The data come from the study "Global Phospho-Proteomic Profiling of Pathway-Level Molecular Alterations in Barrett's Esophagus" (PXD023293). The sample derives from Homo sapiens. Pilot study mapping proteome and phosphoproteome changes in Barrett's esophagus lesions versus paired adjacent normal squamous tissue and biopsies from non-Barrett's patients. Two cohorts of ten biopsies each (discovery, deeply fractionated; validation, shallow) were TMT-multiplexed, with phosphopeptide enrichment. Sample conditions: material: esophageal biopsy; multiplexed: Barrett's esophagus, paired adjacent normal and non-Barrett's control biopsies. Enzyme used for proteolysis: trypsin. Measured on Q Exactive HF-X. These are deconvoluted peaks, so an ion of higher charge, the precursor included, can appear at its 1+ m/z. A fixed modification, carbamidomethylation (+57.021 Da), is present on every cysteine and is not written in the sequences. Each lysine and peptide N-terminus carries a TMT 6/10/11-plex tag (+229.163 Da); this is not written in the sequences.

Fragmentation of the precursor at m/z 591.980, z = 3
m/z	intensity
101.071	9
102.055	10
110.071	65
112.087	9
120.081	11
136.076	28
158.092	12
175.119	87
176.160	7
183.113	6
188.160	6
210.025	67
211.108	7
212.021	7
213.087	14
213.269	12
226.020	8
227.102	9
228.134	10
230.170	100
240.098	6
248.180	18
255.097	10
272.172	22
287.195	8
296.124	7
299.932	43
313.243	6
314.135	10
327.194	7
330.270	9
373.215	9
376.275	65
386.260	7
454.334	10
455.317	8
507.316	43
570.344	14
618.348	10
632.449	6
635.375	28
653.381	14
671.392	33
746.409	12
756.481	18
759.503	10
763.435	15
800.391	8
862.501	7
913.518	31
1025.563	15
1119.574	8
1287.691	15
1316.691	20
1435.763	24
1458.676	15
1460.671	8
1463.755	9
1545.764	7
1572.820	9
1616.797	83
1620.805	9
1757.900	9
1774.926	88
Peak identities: 230.17 = tag ion, 175.12 = y1, 110.07 = H immonium, 136.08 = Y immonium, 158.09 = y1-17, 120.08 = F immonium, 112.09 = R-17 immonium, 287.20 = b1
Plausible peptides:
* GFGYKGSCFHR | toss-up
Neutral mass: 1772.918 Da